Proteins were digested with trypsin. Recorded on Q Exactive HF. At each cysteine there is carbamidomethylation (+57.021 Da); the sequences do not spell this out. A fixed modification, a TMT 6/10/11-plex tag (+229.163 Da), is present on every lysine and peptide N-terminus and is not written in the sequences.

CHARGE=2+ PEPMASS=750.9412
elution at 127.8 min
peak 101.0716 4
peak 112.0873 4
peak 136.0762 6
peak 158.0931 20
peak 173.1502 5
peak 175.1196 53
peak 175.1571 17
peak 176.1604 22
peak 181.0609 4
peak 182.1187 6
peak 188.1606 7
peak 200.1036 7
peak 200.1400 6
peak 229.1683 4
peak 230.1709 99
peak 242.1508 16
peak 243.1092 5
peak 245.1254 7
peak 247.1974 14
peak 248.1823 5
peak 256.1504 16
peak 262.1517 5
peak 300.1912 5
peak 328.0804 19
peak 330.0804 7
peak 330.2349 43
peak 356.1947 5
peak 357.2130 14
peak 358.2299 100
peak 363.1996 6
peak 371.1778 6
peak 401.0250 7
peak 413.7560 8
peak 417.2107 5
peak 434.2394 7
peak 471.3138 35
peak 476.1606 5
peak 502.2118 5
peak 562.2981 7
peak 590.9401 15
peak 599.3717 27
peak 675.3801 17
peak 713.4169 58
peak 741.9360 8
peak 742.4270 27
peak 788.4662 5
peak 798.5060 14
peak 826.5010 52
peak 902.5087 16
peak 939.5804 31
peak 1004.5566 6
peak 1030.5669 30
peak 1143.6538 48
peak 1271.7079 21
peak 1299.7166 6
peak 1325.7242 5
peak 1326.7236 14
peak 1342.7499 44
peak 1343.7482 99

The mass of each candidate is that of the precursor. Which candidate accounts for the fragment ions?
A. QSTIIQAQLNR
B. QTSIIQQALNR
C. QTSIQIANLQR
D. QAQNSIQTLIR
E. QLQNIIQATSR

E

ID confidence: confident, 99%
Ion assignments: 101.0716 = immonium Q, 112.0873 = immonium R-17, 158.0931 = y1-17, 175.1196 = y1, 200.1036 = internal-QA, 230.1709 = tag ion, 242.1508 = internal-LQ, 243.1092 = internal-QN, 245.1254 = y2-17, 262.1517 = y2, 330.2349 = a1, 356.1947 = internal-LQN, 358.2299 = b1, 363.1996 = y3, 417.2107 = y4-17, 434.2394 = y4, 471.3138 = b2, 562.2981 = y5, 599.3717 = b3, 675.3801 = y6, 713.4169 = b4, 741.9360 = precursor-18^2, 742.4270 = precursor-17^2, 788.4662 = y7, 798.5060 = a5, 826.5010 = b5, 902.5087 = y8, 939.5804 = b6, 1030.5669 = y9, 1143.6538 = y10